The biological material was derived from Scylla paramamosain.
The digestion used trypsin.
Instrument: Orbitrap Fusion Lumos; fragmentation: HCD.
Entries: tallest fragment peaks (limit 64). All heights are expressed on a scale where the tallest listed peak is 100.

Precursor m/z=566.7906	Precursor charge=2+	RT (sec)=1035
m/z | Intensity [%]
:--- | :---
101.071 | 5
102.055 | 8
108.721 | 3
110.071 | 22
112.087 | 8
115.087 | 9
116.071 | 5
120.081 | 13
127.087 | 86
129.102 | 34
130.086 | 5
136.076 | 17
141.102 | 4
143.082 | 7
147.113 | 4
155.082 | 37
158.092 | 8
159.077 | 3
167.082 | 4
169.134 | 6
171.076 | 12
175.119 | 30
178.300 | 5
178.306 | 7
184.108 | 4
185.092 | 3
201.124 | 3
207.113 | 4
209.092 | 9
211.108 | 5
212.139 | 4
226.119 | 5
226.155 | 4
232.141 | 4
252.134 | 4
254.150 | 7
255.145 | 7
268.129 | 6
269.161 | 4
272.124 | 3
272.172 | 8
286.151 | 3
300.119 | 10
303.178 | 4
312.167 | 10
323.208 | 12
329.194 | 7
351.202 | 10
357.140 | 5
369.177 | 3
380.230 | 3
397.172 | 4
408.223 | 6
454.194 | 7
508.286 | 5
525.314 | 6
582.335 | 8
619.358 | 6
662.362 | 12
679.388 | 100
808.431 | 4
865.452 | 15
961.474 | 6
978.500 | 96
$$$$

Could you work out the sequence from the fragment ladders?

The precursor appears at m/z 566.7906 with charge 2+; its neutral mass is 1131.567 Da.

y ions: C-terminus first, starting mass water plus a proton (19.018):
y1 175.119: +156.101 = R
y2 272.172: +97.053 = P
y3 329.194: +57.022 = G
y5 525.314: +196.120 = tentatively P + V, order unknown
y6 582.335: +57.021 = G
y7 679.388: +97.053 = P
y8 808.431: +129.043 = E
y9 865.452: +57.021 = G
y10 978.500: +113.048 = P(+15.99)
MH+ exceeds the last y ion by 154.07, corresponding to tentatively G + P, order unknown

b series, N-terminal end first, starting from the mass of a proton (1.007):
b2 155.082: +154.075 = tentatively G + P, order unknown
b3 268.129: +113.047 = P(+15.99)
b? 454.194: +186.065 = tentatively W, or A + D, or E + G, order unknown

What the steps support is [gap 154.075]P[Oxidation]GEPG[gap 196.120]GPR; they leave the rest open.

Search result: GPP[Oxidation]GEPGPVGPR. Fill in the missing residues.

154.075 = GP (calculated 154.074)
196.120 = PV (calculated 196.121)
Whole peptide: calculated 1131.567 Da, measured 1131.567.

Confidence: 90%
Peak annotations: E immonium (102.055); R-17 immonium (112.087); a2 (127.087); int P[Oxidation]G-28 (143.082); b2 (155.082); y1-17 (158.092); int P[Oxidation]G (171.076); y1 (175.119); int PP[Oxidation] (211.108); int PGP (252.134); int GPV (254.150); y2-17 (255.145); b3 (268.129); y2 (272.172); int P[Oxidation]GE (300.119); y3-17 (312.167); y3 (329.194); int PGPV (351.202); int PP[Oxidation]GE (397.172); int PGPVG (408.223); b5 (454.194); y5-17 (508.286); y5 (525.314); y6 (582.335); y7-17 (662.362); y7 (679.388); y8 (808.431); y9 (865.452); y10-17 (961.474); y10 (978.500)